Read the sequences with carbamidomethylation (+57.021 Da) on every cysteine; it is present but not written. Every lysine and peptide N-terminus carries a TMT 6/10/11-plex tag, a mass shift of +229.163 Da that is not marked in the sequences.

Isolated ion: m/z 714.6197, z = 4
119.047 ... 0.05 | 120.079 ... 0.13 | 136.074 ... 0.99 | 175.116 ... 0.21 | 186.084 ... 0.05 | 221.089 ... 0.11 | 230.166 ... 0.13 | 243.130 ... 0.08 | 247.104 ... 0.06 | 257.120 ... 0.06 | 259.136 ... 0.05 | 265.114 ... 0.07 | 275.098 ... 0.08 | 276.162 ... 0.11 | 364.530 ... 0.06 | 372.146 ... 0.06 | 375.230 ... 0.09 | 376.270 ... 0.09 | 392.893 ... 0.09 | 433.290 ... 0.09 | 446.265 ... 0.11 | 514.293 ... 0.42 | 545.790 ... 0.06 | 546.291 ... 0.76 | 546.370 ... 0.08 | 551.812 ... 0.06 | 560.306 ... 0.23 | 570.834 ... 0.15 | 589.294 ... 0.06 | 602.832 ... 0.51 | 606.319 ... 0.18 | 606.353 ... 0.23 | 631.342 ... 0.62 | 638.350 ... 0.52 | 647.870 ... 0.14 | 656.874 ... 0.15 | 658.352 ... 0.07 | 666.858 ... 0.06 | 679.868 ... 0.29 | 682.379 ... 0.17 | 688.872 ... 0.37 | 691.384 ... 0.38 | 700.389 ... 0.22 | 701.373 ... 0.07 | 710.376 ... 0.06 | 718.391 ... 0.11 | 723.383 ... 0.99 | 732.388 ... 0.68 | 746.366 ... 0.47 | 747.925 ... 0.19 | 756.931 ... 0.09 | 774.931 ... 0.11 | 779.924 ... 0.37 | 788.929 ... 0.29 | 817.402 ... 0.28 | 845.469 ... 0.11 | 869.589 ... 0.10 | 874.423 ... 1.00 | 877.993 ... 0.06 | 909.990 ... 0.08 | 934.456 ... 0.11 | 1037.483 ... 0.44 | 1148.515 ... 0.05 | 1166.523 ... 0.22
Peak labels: 874.423 = y9 | 136.074 = imm(Y) | 723.383 = b9-H2O++ | 546.291 = b5++ | 732.388 = b9++ | 631.342 = y6 | 638.350 = b7++ | 602.832 = b6++ | 746.366 = y7 | 1037.483 = y10 | 779.924 = b10-H2O++ | 688.872 = b8++ | 679.868 = b8-H2O++ | 788.929 = b10++ | 817.402 = y8 | 560.306 = y5 | 1166.523 = y11 | 175.116 = y1 | 230.166 = intact tag | 446.265 = y4 | 221.089 = int. YG | 845.469 = b11++ | 276.162 = y2 | 375.230 = y3 | 243.130 = int. LE | 909.990 = b12++ | 372.146 = int. ADAN | 257.120 = int. ANA | 1148.515 = y11-H2O | 259.136 = y2-NH3 | 186.084 = int. AN
Assignment: KNQM[+15.9949]DIATSLLEYGADANAVTR (0.99)
Monoisotopic mass: 2854.4901 Da | Precursor mass error: -14.1 ppm | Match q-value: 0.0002 | Neutral mass: 2854.450 Da | Residues whose order the peaks leave open: K1-D5

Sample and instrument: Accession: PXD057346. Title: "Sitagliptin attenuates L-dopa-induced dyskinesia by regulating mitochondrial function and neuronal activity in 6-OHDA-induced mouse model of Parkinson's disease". The specimen is from Mus musculus. Recorded for this sample: run type: fraction series; material: striatum; mixed conditions: vehicle + L-dopa and sitagliptin + L-dopa; fraction: fraction 09. The protease here was trypsin. Mass spectrometer Orbitrap Exploris 240, fragmentation HCD.